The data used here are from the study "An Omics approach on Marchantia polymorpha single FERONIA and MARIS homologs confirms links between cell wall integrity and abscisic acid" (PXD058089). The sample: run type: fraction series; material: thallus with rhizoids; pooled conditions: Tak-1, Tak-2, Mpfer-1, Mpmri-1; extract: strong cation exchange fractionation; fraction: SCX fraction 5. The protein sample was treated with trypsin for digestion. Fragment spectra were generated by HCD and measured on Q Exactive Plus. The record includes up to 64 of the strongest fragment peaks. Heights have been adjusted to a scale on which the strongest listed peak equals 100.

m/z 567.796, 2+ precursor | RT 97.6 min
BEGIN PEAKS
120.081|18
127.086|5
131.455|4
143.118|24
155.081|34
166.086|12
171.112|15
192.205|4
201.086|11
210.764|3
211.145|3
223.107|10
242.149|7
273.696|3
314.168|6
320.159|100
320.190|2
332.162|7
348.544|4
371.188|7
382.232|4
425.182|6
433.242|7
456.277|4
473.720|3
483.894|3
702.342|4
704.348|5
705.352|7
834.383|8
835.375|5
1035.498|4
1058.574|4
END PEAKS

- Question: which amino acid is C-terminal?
  F, that is, phenylalanine.

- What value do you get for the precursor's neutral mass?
  1133.577 Da, which is the difference m/z − 1.00728 multiplied by 2.

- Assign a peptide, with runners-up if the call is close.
  GIAELSMLPGF [99%]

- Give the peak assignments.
  y3 (320.16), internal-PG (155.08), a2 (143.12), Imm-F (120.08), b2 (171.11), y1 (166.09), internal-AE (201.09), y2 (223.11), b4 (371.19), b3 (242.15), y4 (433.24), internal-LSM (332.16), internal-IAE (314.17), internal-PG-28 (127.09), b7 (702.34)